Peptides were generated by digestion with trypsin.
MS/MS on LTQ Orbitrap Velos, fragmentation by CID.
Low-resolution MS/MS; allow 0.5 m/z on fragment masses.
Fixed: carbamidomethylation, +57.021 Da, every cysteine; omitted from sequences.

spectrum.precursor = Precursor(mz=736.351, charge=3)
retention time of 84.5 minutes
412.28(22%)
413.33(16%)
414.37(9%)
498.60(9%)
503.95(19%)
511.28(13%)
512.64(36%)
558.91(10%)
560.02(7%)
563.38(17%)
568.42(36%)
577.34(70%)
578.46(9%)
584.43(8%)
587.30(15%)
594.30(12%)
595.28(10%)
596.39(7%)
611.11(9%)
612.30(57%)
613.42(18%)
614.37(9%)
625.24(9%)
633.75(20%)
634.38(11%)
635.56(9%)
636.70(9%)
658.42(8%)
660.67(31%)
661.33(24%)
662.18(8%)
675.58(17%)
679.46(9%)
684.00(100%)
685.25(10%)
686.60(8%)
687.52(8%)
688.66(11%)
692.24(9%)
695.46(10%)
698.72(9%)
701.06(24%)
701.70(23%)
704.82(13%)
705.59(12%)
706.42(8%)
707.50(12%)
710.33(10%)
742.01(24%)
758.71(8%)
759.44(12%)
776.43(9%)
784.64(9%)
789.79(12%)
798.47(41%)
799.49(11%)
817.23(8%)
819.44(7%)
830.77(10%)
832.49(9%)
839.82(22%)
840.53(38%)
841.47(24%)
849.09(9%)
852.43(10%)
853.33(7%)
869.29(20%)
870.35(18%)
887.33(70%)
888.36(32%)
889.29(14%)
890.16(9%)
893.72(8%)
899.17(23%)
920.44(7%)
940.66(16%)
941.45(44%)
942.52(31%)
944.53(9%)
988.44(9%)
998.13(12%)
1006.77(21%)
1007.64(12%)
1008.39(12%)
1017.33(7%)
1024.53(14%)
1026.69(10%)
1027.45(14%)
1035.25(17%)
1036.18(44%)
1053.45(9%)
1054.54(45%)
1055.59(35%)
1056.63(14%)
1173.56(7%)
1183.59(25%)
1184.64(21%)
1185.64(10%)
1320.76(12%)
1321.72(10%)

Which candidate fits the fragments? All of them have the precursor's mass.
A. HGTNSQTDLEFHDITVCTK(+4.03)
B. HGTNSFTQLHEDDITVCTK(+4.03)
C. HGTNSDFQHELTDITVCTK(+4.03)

Result: C, HGTNSDFQHELTDITVCTK(+4.03).

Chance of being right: 99%
Peak annotations: y3 = 412.28; y4 = 511.28; b9^2 = 512.64; b10-18^2 = 568.42; b10^2 = 577.34; y5 = 612.30; y5 iso1 = 613.42; b11^2 = 633.75; y11^2 = 660.67; b13^2 = 742.01; b14^2 or y13^2 = 798.47; y7 = 840.53; y7 iso1 = 841.47; b15^2 = 849.09; b8-18 = 869.29; b8 = 887.33; b8 iso1 = 888.36; y8 = 941.45; y8 iso1 = 942.52; y9 = 1054.54; y9 iso1 = 1055.59; y10 = 1183.59; y10 iso1 = 1184.64